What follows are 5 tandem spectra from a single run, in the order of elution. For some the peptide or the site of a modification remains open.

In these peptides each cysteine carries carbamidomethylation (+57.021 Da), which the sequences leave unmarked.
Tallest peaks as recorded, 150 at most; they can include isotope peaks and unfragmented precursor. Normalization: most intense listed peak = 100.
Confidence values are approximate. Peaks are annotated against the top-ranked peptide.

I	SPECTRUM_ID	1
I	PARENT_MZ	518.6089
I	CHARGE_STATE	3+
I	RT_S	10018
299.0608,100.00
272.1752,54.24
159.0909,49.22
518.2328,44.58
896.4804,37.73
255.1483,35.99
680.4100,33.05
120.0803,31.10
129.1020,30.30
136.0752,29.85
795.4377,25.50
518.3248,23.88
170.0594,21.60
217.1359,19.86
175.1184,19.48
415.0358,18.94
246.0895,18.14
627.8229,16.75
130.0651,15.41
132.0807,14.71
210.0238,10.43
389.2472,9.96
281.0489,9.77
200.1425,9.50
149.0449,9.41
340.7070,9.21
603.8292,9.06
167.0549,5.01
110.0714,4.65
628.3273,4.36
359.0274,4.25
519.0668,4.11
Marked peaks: 136.0752 (immonium Y), 159.0909 (immonium W), 175.1184 (y_1), 246.0895 (internal-GGM), 272.1752 (a_2), 340.7070 (y_5²⁺), 389.2472 (y_3), 627.8229 (y_11²⁺), 628.3273 (y_11²⁺+i), 680.4100 (y_5), 795.4377 (y_6), 896.4804 (y_7)
Proposed peptide: WLGGMLTN(+0.98)YKTIR
Probability: 99%
Close rivals: none found
Error: -1.5 ppm | Cleavages seen: 6 of 12 | Organism: Pseudomonas putida | Measured neutral mass: 1552.805 Da | Order taken from the database: W1-L2, G3-L6, Y9-K10, T11-I12

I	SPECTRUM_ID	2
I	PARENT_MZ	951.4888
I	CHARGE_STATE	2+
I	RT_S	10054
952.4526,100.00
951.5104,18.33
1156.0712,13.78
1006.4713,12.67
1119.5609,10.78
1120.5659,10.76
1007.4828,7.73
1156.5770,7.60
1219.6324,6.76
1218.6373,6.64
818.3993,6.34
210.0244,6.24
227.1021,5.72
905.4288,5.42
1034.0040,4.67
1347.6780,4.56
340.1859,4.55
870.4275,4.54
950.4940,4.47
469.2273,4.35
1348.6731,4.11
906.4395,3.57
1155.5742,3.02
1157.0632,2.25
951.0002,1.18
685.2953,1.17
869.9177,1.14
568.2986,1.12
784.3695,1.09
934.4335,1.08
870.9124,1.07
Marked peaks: 227.1021 (internal-PE), 340.1859 (internal-PEL), 469.2273 (internal-PELE), 568.2986 (internal-PELEV), 818.3993 (y_8), 870.4275 (y_17-H2O²⁺), 905.4288 (y_9), 906.4395 (y_9+i), 1006.4713 (y_10), 1007.4828 (y_10+i), 1119.5609 (y_11), 1120.5659 (y_11+i), 1218.6373 (y_12), 1219.6324 (y_12+i), 1347.6780 (y_13), 1348.6731 (y_13+i)
Proposed peptide: AAAPELEVLTSGDSAELAR as its M+2 isotope
Probability: 90%
Close rivals: none found
Cleavages seen: 6 of 18 | Organism: Pseudomonas putida | Measured neutral mass: 1900.963 Da (M+2 peak) | Order taken from the database: A1-L6, G12-R19

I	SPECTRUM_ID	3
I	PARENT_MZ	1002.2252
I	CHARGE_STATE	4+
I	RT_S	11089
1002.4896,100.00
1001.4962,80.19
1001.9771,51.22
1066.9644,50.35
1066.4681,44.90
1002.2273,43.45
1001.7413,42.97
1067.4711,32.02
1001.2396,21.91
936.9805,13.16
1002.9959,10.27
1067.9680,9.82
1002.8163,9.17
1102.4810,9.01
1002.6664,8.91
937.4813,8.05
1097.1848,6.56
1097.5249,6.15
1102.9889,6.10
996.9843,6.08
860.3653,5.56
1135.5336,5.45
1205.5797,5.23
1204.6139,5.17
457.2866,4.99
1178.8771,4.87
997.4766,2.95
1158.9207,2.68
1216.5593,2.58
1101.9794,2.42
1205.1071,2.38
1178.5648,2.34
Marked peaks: 936.9805 (b_18²⁺), 937.4813 (b_18²⁺+i), 1066.4681 (y_18²⁺), 1066.9644 (y_18²⁺+i), 1067.4711 (y_18²⁺+2i), 1067.9680 (y_18²⁺+3i), 1101.9794 (y_19²⁺), 1102.4810 (y_19²⁺+i), 1102.9889 (y_19²⁺+2i)
Proposed peptide: AGVMLEDGPAKFTDIQKAPGGEGFNHWYHCVVMEGR as its M+2 isotope
Probability: 60%
Close rivals: none found
Measured neutral mass: 4004.872 Da (M+2 peak)

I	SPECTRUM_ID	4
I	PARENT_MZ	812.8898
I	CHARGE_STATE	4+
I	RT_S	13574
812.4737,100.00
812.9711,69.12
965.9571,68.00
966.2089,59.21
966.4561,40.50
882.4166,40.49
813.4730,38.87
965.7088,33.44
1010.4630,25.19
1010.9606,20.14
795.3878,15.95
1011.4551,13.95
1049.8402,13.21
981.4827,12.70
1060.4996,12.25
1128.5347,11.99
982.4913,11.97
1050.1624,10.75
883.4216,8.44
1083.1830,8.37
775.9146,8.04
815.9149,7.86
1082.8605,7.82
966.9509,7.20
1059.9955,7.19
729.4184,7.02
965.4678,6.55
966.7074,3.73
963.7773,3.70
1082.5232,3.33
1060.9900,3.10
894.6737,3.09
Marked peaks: 795.3878 (y_7), 815.9149 (b_16²⁺), 882.4166 (y_8), 883.4216 (y_8+i), 981.4827 (y_9), 982.4913 (y_9+i), 1010.4630 (b_19²⁺), 1010.9606 (b_19²⁺+i), 1011.4551 (b_19²⁺+2i), 1059.9955 (b_20²⁺), 1060.4996 (b_20²⁺+i)
Proposed peptide: HCMLAGGVGLVGHIDICDNVFVSGMTMVTR as its M+2 isotope
Probability: 60%
Close rivals: none found
Measured neutral mass: 3247.530 Da (M+2 peak)

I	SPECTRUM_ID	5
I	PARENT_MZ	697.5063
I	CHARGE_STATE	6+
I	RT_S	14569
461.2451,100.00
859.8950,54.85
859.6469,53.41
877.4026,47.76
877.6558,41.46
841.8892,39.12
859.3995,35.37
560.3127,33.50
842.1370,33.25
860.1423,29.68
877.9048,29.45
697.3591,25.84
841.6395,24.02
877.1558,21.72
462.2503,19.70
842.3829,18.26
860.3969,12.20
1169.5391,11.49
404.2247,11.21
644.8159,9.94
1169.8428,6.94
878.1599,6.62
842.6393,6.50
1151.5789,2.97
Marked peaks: 404.2247 (y_4), 461.2451 (y_5), 462.2503 (y_5+i), 560.3127 (y_6), 644.8159 (b_10²⁺), 877.4026 (y_24³⁺), 1151.5789 (b_9)
Proposed peptide: RPYTLDYLEHIFTEFEELHGDRHFSDDAAIVGGTAR as its M+2 isotope
Probability: 60%
Close rivals: none found
Measured neutral mass: 4178.994 Da (M+2 peak)

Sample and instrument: The sample analysed here came from Pseudomonas putida KT2440. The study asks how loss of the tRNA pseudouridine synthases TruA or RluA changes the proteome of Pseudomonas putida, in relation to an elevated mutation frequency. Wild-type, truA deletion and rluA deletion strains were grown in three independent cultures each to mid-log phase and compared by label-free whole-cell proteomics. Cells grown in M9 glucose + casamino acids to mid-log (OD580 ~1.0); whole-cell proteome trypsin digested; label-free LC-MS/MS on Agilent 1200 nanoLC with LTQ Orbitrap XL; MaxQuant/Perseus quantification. Enzyme: trypsin. Mass spectrometer: LTQ Orbitrap XL.